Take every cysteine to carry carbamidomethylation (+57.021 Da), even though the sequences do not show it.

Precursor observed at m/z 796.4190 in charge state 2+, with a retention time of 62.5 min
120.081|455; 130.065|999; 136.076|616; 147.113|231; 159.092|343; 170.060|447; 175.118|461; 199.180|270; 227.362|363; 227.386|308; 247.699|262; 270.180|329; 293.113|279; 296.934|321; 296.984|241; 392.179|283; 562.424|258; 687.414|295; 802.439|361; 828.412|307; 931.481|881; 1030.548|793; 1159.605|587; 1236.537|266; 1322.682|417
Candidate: LGVYEVEDQITAVR - very strong
Molecular formula: C70H114N18O24; Matched intensity: 41%; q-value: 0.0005; Source protein: Prolyl endopeptidase FAP (FAP, Q12884); Organism: Homo sapiens; Measured neutral mass: 1590.823 Da; Order not shown by the fragments: L1-V3, Y4-E5, Q9-V13
Matched peaks: 931.481 y8, 1030.548 y9, 136.076 imm Y, 175.118 y1, 802.439 y7, 270.180 b3, 687.414 y6, 392.179 VYE internal, 293.113 YE internal

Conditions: The sample originates from Homo sapiens. Conditions of this sample: strain: ARPE-19; material: small extracellular vesicles. The sample was digested using trypsin. The spectra were recorded on Q Exactive HF.